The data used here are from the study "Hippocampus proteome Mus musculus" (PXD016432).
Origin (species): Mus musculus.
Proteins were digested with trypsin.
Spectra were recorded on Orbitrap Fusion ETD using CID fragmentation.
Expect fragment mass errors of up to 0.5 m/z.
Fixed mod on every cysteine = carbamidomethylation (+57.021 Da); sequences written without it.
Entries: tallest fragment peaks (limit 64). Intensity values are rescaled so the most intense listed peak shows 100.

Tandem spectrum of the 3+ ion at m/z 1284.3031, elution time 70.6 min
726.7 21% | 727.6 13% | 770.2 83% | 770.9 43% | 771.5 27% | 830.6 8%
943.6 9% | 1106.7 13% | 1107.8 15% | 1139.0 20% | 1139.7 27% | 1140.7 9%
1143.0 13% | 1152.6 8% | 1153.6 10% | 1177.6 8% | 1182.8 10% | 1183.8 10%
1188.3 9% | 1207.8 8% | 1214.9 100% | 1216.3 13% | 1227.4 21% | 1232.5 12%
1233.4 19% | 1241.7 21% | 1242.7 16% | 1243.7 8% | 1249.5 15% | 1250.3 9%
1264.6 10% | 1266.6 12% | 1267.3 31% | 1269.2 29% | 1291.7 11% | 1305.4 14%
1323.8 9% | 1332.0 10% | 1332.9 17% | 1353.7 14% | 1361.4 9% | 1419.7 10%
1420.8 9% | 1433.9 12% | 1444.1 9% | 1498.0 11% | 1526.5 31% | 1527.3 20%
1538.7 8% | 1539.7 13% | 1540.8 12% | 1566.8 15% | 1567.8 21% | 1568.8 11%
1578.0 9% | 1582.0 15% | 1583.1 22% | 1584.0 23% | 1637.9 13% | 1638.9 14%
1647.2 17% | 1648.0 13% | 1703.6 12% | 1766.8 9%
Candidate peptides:
  CATILLQGKEQPLDEEMKEAFQNAYLELGGLGER | secure
Modified residues: only the fixed ones
Formula: C167H268N44O56S2
Calculated monoisotopic mass: 3849.8917 Da
Error: -1.1 ppm
Intensity explained: 25%
Precursor neutral mass: 3849.887 Da
Residues whose order the peaks leave open: C1-I4, L6-Q7, E10-Q11, P12-D14, E15-K18, E27-R34
Peak labels: {"830.6": "y8", "943.6": "y9", "1106.7": "y10", "1177.6": "y11", "1291.7": "y12", "1419.7": "y13", "1566.8": "y14", "1637.9": "y15", "1766.8": "y16", "1305.4": "y23++", "1433.9": "y25++", "1498.0": "y26++", "1526.5": "y27++", "1647.2": "y29++", "1703.6": "y30++", "1567.8": "b14", "1107.8": "b19++ or b29+++", "1143.0": "y20++ or b20++", "1420.8": "y13 13C", "1568.8": "b14 13C", "1638.9": "y15 13C"}